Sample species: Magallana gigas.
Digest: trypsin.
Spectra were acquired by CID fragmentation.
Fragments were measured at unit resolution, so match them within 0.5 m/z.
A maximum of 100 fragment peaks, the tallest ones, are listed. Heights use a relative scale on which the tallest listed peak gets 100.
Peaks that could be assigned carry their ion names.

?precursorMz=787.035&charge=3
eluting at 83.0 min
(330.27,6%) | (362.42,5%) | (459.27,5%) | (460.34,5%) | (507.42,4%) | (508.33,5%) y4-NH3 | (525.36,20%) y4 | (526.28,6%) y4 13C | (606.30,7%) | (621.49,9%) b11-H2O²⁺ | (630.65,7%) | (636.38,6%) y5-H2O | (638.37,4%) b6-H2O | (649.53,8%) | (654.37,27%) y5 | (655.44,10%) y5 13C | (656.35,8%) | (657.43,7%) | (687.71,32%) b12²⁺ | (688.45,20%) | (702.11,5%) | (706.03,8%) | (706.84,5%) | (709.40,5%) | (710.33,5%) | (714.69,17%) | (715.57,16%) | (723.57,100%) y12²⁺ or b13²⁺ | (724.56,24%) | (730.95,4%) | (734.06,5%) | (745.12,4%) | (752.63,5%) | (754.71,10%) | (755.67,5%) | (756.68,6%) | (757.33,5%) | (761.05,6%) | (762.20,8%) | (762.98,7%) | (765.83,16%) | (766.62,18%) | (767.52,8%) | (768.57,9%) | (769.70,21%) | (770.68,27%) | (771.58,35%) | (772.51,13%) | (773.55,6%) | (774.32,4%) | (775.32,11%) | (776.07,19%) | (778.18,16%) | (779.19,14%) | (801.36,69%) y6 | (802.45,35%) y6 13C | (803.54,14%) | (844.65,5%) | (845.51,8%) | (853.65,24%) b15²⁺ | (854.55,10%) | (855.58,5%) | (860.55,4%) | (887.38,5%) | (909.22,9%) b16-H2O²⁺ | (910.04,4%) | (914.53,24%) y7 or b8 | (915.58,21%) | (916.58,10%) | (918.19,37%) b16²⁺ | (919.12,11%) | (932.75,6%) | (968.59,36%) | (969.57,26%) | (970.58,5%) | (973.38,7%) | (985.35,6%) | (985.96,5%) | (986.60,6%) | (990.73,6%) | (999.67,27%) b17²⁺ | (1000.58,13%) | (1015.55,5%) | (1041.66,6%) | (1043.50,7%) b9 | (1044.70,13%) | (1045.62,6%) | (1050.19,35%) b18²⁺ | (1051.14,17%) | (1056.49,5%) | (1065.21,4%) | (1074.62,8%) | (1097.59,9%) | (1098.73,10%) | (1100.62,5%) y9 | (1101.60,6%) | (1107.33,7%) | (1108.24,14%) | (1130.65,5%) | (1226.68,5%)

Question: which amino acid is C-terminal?
Lysine, K.

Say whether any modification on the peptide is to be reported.
Nope.

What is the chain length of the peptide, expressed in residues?
It has 20 residues.

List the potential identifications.
VLNSNKEEESEDAIFEYTNK (0.99)

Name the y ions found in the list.
y4, y5, y6 and y9.

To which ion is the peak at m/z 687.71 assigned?
The ion at m/z 687.71 is b12²⁺, corresponding to the first 12 residues (VLNSNKEEESED), charge 2+.